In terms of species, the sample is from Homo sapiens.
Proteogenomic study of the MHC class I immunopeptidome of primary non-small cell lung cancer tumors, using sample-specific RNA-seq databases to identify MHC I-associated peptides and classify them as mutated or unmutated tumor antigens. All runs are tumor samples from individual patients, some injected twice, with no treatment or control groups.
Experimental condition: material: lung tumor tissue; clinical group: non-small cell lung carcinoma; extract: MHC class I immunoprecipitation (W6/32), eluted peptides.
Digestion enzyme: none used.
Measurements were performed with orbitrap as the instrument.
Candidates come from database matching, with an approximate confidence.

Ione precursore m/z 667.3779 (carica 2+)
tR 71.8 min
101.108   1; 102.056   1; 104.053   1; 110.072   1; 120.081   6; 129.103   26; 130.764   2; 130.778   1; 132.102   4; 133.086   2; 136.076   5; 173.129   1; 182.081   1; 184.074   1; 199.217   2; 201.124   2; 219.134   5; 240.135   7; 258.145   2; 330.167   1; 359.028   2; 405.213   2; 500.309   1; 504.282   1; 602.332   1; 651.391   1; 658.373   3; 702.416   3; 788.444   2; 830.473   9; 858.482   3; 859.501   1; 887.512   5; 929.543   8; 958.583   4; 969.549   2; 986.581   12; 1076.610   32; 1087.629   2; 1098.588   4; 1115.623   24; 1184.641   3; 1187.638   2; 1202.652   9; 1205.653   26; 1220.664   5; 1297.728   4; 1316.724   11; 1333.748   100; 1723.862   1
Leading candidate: KEFVQRVVESL
Est. probability: 99%
Chemical formula: C60H100N16O18 | Calculated mass: 1332.7402 Da | Precursor error: +0.8 ppm | Matched intensity: 79% | From protein: Collagen alpha-3(VI) chain (COL6A3, P12111) | Location: 1048-1058 | Organism: Homo sapiens | Order not fixed by the main ion series: none
Annotation: 101.108 -> a1 | 102.056 -> E immonium | 120.081 -> F immonium | 132.102 -> y1 | 201.124 -> y2-H2O | 219.134 -> y2 | 240.135 -> b2-H2O | 258.145 -> b2 | 330.167 -> y3-H2O | 405.213 -> b3 | 504.282 -> b4 | 658.373 -> precursor-H2O²⁺ | 702.416 -> y6 | 788.444 -> b6 | 830.473 -> y7 | 887.512 -> b7 | 929.543 -> y8 | 958.583 -> a8 | 969.549 -> b8-NH3 | 986.581 -> b8 | 1076.610 -> y9 | 1087.629 -> a9 | 1098.588 -> b9-NH3 | 1115.623 -> b9 | 1184.641 -> b10-H2O | 1187.638 -> y10-H2O | 1202.652 -> b10 | 1205.653 -> y10 | 1333.748 -> precursor